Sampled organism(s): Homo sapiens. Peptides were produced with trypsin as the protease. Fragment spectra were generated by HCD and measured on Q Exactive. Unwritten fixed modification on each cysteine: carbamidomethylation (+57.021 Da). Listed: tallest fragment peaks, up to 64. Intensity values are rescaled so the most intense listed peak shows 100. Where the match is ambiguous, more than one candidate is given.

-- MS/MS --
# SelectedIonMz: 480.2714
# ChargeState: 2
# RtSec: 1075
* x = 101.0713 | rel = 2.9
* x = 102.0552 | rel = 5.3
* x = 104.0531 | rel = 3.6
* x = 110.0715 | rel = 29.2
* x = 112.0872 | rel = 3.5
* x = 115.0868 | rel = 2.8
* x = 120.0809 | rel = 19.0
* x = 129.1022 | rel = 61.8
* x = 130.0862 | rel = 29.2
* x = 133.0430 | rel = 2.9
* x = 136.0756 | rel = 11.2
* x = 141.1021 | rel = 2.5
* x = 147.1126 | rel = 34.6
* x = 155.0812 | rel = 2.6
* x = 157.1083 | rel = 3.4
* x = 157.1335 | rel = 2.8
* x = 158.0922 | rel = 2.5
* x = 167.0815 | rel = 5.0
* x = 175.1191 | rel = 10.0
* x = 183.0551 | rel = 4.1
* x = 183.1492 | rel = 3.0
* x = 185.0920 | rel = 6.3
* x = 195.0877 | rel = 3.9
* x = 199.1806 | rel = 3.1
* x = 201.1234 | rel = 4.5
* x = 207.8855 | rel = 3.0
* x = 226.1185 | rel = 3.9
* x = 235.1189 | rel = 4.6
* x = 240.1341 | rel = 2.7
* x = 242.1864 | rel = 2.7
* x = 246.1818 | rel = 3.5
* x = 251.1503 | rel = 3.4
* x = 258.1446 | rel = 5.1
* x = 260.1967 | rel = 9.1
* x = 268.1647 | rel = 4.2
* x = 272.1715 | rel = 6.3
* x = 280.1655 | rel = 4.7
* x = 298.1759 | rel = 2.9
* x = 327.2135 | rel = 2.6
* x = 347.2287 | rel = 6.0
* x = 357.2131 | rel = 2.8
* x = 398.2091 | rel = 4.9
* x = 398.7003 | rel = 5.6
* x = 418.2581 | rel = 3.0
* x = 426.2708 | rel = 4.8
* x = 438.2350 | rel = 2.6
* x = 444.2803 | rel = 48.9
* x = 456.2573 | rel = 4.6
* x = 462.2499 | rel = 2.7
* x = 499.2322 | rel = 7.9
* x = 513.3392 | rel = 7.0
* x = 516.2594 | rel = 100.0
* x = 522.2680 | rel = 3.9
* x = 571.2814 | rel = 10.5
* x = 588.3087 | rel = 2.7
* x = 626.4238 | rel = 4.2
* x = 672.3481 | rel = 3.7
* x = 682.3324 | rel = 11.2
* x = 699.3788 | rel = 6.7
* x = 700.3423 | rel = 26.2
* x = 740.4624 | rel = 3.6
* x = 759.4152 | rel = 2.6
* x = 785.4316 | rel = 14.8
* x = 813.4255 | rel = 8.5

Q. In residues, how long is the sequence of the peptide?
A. A total of 8 residues.

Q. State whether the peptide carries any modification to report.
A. No.

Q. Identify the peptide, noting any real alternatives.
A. RMLDPSIK
P(correct): 0.99
Other candidates: nothing close

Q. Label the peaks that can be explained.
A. 516.2594 b4, 129.1022 y1-H2O, 444.2803 y4, 147.1126 y1, 130.0862 y1-NH3, 700.3423 b6, 785.4316 a7, 682.3324 b6-H2O, 260.1967 y2, 813.4255 b7, 499.2322 b4-NH3, 185.0920 int. PS, 347.2287 y3, 398.7003 b7-NH3^2, 167.0815 int. PS-H2O, 398.2091 b7-H2O^2, 426.2708 y4-H2O, 280.1655 int. PSI-H2O, 201.1234 int. SI, 672.3481 a6, 104.0531 immonium M, 112.0872 immonium R-NH3, 298.1759 int. PSI, 242.1864 y2-H2O

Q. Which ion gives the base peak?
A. m/z 516.2594 corresponds to b4, i.e. the first 4 residues (RMLD), charge 1+.

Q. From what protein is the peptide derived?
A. Methionine adenosyltransferase 2 subunit beta (MAT2B, Q9NZL9), residues 238 to 245.

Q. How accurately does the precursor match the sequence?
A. m/z calculated: 480.2708. Resulting error: +1.3 ppm.